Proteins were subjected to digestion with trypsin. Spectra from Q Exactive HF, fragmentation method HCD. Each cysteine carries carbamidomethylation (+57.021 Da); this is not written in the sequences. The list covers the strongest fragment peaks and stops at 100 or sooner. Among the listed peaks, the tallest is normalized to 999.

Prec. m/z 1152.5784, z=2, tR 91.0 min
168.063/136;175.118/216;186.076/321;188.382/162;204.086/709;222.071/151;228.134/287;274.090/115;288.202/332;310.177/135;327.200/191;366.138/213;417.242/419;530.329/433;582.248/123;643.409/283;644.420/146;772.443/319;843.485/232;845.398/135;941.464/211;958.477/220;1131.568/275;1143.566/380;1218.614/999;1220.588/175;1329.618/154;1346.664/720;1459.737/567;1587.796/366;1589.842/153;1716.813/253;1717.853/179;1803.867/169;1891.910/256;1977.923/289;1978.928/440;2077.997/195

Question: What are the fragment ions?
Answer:
ion	m/z
y10	1218.61
y11	1346.66
y12	1459.74
y17 iso1	1978.93
y4	530.33
y3	417.24
precursor-H2O++	1143.57
y13	1587.80
y2	288.20
y6	772.44
y17	1977.92
b2	228.13
y5	643.41
y9	1131.57
y14	1716.81
y7	843.49
b9	958.48
y1	175.12
b9-NH3	941.46
b3	327.20
y15	1803.87
y11-NH3	1329.62
b3-NH3	310.18
b8	845.40

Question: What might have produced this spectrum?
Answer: QVVSSSEQLQSCQAEIIELR
Confidence: 99%
Other possibilities: nothing close

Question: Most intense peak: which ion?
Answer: At m/z 1218.614: y10, corresponding to the last 10 residues (SCQAEIIELR), charge 1+.

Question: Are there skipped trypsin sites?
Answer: Zero missed sites.

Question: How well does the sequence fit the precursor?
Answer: The calculated m/z comes out at 1152.5786, for an error of -0.2 ppm.

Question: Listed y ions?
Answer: y1, y2, y3, y4, y5, y6, y7, y9, y10, y11, y12, y13, y14, y15 and y17.